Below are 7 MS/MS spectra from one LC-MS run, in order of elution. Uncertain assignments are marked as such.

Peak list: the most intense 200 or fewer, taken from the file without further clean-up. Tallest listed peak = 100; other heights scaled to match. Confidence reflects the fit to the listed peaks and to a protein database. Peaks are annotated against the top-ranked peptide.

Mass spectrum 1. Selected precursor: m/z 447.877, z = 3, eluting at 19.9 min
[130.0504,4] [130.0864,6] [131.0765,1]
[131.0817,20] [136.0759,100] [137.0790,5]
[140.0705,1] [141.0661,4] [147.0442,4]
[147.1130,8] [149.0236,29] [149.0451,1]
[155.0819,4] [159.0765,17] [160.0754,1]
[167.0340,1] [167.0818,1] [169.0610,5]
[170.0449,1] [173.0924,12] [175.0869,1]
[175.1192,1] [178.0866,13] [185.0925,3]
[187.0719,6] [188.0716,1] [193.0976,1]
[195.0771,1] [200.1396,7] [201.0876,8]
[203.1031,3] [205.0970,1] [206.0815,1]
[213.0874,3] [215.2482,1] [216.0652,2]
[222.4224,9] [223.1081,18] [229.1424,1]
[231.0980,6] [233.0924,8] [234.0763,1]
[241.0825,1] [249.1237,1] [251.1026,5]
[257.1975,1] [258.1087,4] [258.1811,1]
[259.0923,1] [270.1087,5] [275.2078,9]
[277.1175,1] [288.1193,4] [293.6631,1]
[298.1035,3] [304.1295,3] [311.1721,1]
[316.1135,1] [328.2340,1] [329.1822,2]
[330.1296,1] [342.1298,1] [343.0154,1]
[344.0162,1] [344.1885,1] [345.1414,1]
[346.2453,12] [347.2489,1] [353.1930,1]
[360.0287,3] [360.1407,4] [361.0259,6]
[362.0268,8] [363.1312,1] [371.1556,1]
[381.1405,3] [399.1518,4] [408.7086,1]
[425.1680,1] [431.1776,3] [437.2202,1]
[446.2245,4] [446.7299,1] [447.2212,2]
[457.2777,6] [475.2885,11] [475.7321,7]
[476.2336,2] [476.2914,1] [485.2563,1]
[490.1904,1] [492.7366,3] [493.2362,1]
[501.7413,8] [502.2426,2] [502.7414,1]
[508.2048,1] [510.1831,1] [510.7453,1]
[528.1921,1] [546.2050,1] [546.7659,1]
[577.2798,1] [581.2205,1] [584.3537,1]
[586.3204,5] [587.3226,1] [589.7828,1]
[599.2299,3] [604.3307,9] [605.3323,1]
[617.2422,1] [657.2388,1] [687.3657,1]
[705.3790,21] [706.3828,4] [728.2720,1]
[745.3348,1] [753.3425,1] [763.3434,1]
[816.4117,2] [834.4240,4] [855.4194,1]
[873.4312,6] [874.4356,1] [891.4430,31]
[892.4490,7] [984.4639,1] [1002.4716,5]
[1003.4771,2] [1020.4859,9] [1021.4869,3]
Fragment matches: no ion series assigned
Candidates: unassigned

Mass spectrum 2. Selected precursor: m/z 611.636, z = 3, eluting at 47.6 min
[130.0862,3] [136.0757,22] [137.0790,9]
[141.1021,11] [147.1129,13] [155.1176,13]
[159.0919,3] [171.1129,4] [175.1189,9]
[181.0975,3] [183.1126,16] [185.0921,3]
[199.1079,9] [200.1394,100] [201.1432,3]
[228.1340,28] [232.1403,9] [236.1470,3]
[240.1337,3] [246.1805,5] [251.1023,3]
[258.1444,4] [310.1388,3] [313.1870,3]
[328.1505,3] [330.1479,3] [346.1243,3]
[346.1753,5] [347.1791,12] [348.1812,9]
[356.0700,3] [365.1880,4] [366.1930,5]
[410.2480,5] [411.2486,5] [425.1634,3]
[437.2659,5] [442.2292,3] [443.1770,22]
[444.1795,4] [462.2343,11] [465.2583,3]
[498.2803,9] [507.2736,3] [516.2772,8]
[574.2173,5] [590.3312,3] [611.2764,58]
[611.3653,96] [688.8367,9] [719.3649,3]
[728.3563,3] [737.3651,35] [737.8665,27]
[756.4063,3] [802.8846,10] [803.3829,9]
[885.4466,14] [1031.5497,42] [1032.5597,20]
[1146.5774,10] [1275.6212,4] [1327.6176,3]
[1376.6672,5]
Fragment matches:
147.1129: y1 +K
462.2343: y3 +WE
590.3312: y4 +K
719.3649: y5 +E
1031.5497: y8 +PSK
516.2772: y8^2+
1146.5774: y9 +D
1275.6212: y10 +E
1376.6672: y11 +T
688.8367: y11^2+
737.3651: y12^2+ +P
802.8846: y13^2+ +M
228.1340: b2 +NI
130.0862: y1-NH3
258.1444: y2-H2O
507.2736: y8-H2O^2+
728.3563: y12-H2O^2+
200.1394: a2
171.1129: PT-CO internal
181.0975: PT-H2O internal
185.0921: PS internal
199.1079: PT internal
310.1388: PTE-H2O internal
313.1870: PSK internal
328.1505: PTE internal
330.1479: MPT internal
346.1243: TED internal
442.2292: PSKE internal
443.1770: PTED internal
756.4063: PSKEKW internal
159.0919: Imm-W
201.1432: a2 M+1
444.1795: PTED internal M+1
737.8665: y12^2+ M+1
803.3829: y13^2+ M+1
1032.5597: y8 M+1
Candidates:
#1 NIMPTEDPSKEKWEK at M+1, firm

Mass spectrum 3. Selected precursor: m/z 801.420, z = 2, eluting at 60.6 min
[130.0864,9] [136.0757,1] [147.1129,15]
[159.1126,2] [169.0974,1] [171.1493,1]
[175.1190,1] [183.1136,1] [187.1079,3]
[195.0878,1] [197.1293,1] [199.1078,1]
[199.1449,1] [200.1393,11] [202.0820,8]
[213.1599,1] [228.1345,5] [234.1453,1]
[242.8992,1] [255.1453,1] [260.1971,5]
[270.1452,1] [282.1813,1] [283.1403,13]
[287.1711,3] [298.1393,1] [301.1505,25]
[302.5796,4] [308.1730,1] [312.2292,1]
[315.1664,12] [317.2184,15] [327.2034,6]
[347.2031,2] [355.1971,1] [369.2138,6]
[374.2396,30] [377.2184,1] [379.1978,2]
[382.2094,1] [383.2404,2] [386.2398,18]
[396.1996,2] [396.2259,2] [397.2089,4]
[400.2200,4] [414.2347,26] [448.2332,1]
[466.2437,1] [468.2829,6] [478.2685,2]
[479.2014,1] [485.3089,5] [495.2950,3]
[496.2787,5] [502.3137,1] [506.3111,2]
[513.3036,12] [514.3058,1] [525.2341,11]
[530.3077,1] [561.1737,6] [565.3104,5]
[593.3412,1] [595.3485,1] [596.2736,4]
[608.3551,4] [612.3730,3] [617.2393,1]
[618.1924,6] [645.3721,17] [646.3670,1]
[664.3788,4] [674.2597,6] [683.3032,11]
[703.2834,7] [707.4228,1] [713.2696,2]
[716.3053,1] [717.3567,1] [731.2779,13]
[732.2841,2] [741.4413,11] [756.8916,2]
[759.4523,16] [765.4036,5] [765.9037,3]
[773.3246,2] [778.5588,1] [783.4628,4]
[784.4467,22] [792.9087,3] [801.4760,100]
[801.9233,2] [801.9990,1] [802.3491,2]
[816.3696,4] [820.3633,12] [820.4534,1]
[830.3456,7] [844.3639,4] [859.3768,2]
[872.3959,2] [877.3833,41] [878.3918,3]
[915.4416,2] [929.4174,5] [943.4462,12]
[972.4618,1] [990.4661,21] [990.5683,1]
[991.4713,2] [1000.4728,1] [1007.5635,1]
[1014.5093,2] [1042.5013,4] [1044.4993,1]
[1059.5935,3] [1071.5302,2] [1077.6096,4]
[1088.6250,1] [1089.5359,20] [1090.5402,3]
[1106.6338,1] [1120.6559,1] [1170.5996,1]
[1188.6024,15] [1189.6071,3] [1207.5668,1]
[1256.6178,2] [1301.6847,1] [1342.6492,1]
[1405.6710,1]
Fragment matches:
147.1129: y1 +K
260.1971: y2 +I
317.2184: y3 +G
374.2396: y4 +G
525.2341: y5 +C[Trioxidation]
596.2736: y6 +A
683.3032: y7 +S
820.3633: y8 +H
877.3833: y9 +G
990.4661: y10 +I
1089.5359: y11 +V
1188.6024: y12 +V
1301.6847: y13 +I
187.1079: b2 +VS
301.1505: b3 +N
414.2347: b4 +I
513.3036: b5 +V
612.3730: b6 +V
1077.6096: b11
1342.6492: b14 +C[Trioxidation]GG
130.0864: y1-NH3
859.3768: y9-H2O
972.4618: y10-H2O
1071.5302: y11-H2O
1170.5996: y12-H2O
169.0974: b2-H2O
283.1403: b3-H2O
396.2259: b4-H2O
397.2089: b4-NH3
495.2950: b5-H2O
496.2787: b5-NH3
595.3485: b6-NH3
1059.5935: b11-H2O
159.1126: a2
386.2398: a4
485.3089: a5
792.9087: precursor-NH3^2+
171.1493: VV-CO internal
195.0878: GH internal
199.1449: VV internal
200.1393: NI-CO internal
202.0820: SN internal
213.1599: IV internal
228.1345: NI internal
308.1730: IGH internal
312.2292: IVV internal
315.1664: SNI internal
327.2034: NIV internal
514.3058: b5 M+1
878.3918: y9 M+1
991.4713: y10 M+1
1090.5402: y11 M+1
1189.6071: y12 M+1
Candidates:
#1 VSNIVVIGHSAC[Trioxidation]GGIK, good

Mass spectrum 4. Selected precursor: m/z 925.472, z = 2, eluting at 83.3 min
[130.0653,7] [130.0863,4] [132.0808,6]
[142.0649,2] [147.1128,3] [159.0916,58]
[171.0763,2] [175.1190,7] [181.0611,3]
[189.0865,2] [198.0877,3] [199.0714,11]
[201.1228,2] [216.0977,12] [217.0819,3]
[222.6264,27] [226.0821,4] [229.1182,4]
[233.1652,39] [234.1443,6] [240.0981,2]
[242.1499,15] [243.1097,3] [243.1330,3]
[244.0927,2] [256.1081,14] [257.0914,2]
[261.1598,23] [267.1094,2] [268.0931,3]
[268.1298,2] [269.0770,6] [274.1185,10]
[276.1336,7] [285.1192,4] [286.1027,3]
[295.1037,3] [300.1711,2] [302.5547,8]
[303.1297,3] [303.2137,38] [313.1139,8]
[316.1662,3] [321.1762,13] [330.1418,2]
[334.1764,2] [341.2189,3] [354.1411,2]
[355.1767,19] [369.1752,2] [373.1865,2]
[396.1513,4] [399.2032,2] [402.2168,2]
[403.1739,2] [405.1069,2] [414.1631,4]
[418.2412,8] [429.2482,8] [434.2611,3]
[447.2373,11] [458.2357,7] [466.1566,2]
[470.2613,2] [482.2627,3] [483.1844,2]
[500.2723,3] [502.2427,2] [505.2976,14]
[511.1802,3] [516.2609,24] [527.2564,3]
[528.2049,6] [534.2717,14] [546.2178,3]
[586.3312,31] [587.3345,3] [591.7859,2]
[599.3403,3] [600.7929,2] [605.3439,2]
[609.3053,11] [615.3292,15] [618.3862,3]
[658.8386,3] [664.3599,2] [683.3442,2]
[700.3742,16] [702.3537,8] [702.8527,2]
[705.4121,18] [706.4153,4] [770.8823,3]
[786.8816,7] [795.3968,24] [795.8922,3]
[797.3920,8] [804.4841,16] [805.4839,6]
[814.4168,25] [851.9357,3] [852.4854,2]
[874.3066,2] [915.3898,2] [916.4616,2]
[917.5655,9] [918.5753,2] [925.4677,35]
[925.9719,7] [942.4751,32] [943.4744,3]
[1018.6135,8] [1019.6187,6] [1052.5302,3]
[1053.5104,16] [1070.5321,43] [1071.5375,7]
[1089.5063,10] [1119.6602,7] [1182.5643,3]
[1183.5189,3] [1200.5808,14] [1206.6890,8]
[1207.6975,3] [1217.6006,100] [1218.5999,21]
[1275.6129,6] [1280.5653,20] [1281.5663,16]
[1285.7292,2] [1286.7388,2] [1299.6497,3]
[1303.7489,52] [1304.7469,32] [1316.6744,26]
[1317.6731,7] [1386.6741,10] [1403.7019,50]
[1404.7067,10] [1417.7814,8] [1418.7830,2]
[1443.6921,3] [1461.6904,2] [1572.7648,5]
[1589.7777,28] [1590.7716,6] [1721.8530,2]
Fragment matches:
147.1128: y1 +K
234.1443: y2 +S
321.1762: y3 +S
434.2611: y4 +L
505.2976: y5 +A
618.3862: y6 +I
705.4121: y7 +S
804.4841: y8 +V
917.5655: y9 +I
1018.6135: y10 +T
1119.6602: y11 +T
1206.6890: y12 +S
1303.7489: y13 +P
1417.7814: y14 +N
217.0819: b2 +ES
546.2178: b5 +SQN
130.0863: y1-NH3
1285.7292: y13-H2O
199.0714: b2-H2O
286.1027: b3-H2O
414.1631: b4-H2O
528.2049: b5-H2O
189.0865: a2
916.4616: precursor-NH3^2+
706.4153: y7 M+1
805.4839: y8 M+1
918.5753: y9 M+1
1019.6187: y10 M+1
1207.6975: y12 M+1
1286.7388: y13-H2O M+1
1304.7469: y13 M+1
1418.7830: y14 M+1
Candidates:
#1 ESSQNPSTTIVSIALSSK at M+1, fair
#2 ESSQN[Deamidated]PSTTIVSIALSSK, speculative

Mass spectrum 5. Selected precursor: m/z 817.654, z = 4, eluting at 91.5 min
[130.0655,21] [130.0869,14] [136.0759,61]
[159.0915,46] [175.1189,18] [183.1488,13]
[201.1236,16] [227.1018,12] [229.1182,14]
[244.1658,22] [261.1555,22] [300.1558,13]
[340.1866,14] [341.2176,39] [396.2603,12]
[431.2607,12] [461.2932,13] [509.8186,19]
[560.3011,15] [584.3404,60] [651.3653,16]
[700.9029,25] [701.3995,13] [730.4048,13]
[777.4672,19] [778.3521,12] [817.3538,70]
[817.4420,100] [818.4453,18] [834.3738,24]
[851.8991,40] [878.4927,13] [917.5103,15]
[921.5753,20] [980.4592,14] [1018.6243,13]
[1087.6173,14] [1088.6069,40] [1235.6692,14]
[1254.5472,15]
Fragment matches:
261.1555: y2 +NK
431.2607: y4 +GI
560.3011: y5 +E
730.4048: y7 +AV
1088.6069: y11
1235.6692: y12 +F
584.3404: b6
980.4592: b18^2+
130.0869: y1-NH3
300.1558: AVE internal
159.0915: Imm-W
Candidates:
#1 KEGAVVPIKDQGSC[Carbamidomethyl]GSC[Carbamidomethyl]WAFSAISAVEGINK at M+2, good

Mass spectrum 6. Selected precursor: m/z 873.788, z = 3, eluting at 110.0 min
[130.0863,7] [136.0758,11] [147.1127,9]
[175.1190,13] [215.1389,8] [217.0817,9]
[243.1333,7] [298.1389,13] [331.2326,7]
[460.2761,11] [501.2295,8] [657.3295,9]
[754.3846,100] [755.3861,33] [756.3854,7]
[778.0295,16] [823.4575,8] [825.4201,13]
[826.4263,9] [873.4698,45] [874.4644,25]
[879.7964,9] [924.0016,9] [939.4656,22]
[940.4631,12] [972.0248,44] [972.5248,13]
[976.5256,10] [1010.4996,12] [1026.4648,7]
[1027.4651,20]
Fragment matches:
175.1190: y1 +R
657.3295: y5
754.3846: y6 +P
825.4201: y7 +A
1010.4996: y9 +AN
217.0817: b2 +DT
501.2295: b5 +VGQ
939.4656: b9
298.1389: b3-H2O
755.3861: y6 M+1
756.3854: y6 M+2
826.4263: y7 M+1
940.4631: b9 M+1
Candidates:
#1 DTVGQPMPIQALATALANAPPEQQR at M+2, good

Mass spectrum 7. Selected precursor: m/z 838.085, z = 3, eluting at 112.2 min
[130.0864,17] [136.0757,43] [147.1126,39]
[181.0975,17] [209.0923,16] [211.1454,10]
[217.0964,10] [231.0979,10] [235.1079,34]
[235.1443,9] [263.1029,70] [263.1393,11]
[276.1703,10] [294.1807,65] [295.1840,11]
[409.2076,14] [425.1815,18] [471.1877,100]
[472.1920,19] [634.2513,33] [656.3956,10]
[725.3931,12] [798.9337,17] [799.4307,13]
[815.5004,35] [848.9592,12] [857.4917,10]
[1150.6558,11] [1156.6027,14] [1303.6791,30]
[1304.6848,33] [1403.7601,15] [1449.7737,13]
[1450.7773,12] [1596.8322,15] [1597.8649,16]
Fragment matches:
147.1126: y1 +K
294.1807: y2 +F
409.2076: y3 +D
1150.6558: y9
1449.7737: y12 +GQN
725.3931: y12^2+
1596.8322: y13 +F
798.9337: y13^2+
130.0864: y1-NH3
276.1703: y2-H2O
857.4917: y7-NH3
209.0923: b2-H2O
471.1877: b4-H2O
634.2513: b5-H2O
211.1454: PL internal
235.1079: FD-CO internal
235.1443: YV-CO internal
263.1029: FD internal
263.1393: YV internal
136.0757: Imm-Y
295.1840: y2 M+1
472.1920: b4-H2O M+1
799.4307: y13^2+ M+1
1450.7773: y12 M+1
Candidates:
#1 EPFDYYVFGQNYIRPLVDFK at M+2, good

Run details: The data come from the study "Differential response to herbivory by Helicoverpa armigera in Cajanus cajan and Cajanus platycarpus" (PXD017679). The material is from Cajanus cajan. Experimental condition: material: leaf. Proteolysis was carried out with trypsin. Instrument = Q Exactive HF.